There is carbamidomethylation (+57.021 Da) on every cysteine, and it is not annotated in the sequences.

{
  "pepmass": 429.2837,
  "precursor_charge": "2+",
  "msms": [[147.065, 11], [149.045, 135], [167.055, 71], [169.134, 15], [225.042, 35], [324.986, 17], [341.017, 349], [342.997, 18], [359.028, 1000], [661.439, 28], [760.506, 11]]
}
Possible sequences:
- PVILLFR, 0.80
Measured neutral mass: 856.553 Da
Labelled peaks: 661.439 [y5], 760.506 [y6], 169.134 [a2]

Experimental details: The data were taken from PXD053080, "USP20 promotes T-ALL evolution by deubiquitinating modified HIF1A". The sample was obtained from Homo sapiens. Proteolytic enzyme: trypsin. The instrument used was Orbitrap Exploris 480. These are deconvoluted peaks, so an ion of higher charge, the precursor included, can appear at its 1+ m/z.